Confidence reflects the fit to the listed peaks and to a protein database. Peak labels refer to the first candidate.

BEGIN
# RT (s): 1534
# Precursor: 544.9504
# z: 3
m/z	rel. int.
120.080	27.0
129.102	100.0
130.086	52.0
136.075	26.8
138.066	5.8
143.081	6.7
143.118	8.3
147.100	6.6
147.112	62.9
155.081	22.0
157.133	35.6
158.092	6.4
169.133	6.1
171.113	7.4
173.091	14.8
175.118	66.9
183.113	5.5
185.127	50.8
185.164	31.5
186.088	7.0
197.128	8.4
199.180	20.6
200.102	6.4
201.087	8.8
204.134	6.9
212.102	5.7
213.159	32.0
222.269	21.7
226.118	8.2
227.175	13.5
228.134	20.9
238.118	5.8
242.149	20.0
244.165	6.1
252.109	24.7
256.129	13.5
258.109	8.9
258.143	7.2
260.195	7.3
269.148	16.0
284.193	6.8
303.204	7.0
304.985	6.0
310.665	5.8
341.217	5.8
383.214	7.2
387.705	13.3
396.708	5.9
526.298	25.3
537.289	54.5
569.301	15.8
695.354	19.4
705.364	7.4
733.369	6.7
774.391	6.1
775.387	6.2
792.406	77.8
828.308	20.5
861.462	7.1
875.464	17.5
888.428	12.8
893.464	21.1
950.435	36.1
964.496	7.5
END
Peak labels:
a2+: 157.133
y1-NH3+: 158.092
y1+: 175.118
b2+: 185.127
TPG-H2O internal: 238.118
TPG internal: 256.129
GAE internal: 258.109
y5++: 269.148
b3+: 284.193
y6-H2O++: 310.665
y3+: 383.214
y8-H2O++: 387.705
y8++: 396.708
y5+: 537.289
y7+: 695.354
y8-H2O+: 774.391
y8-NH3+: 775.387
y8+: 792.406
y9+: 893.464
y10+: 964.496
Leading candidate: IAVQGAEATPGTPGHAR - 99%
Modified residues: none
Formula: C69H113N23O23
Monoisotopic mass: 1631.8380 Da
Error: -5.3 ppm
Intensity explained: 36%
Cleavages seen: 9 of 16
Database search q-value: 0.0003
Source protein: Microtubule-associated serine/threonine-protein kinase 3 (Mast3, Q3U214)
Organism: Mus musculus
Observed mass: 1631.829 Da
Order not fixed by the main ion series: I1-A2, Q4-E7, G11-T12, P13-G14, H15-A16

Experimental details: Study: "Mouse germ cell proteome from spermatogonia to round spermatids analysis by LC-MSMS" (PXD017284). Sampled organism(s): Mus musculus. Experimental condition: material: male germ cells; fraction: fraction 2. Cleaved with trypsin. Instrument used: Q Exactive HF. Fragmentation used: HCD.